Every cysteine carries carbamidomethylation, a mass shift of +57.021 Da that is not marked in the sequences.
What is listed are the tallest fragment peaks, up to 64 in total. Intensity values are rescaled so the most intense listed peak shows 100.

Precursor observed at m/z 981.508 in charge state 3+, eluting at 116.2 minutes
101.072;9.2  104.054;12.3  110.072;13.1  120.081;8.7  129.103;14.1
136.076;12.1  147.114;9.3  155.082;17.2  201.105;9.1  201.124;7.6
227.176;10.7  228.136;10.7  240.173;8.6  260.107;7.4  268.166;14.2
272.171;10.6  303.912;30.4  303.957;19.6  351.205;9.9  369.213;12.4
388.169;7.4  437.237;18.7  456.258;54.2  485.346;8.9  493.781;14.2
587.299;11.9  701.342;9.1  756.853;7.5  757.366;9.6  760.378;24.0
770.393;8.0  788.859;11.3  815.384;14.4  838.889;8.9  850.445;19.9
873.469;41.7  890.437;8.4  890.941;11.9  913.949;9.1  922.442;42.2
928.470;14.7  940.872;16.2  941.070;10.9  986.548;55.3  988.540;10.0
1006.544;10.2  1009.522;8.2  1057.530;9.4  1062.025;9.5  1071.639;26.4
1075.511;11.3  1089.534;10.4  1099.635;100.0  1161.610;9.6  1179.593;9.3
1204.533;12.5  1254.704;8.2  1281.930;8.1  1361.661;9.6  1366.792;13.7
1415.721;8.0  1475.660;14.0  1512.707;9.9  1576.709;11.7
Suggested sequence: RVPFMELIIPGITN[Deamidated]GVEM[Oxidation]LNNMPSPR
Match probability: 0.95
Could also be: nothing close
Explained intensity: 63%
Backbone bonds with an ion: 14 of 25
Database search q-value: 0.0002
Protein's organism: Mus musculus
Fragment annotation:
104.054  immonium M
120.081  immonium F
155.082  PG internal
227.176  LI internal
228.136  LN internal
268.166  IPG internal
272.171  y2
369.213  PGIT internal
437.237  b7++
456.258  y4
493.781  b8++
587.299  y5
701.342  y6
760.378  b6
788.859  y14++
815.384  y7
873.469  b7
890.437  y17-CH4SO++
890.941  y17-CH4SO++ isotope
922.442  y17++
928.470  y8
986.548  b8
1071.639  a9
1075.511  y9
1099.635  b9
1204.533  y10
1366.792  b12
1475.660  y13
1512.707  y14-CH4SO
1576.709  y14

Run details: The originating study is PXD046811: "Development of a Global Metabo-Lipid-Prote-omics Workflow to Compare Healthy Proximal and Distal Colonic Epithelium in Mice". Origin (species): Mus musculus. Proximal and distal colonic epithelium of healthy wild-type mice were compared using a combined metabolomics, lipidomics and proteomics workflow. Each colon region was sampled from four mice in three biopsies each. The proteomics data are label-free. Sample details: genotype: wild type; health: healthy. The peptides come from proteins digested with trypsin. The instrument was Q Exactive HF-X, and the fragmentation method was HCD.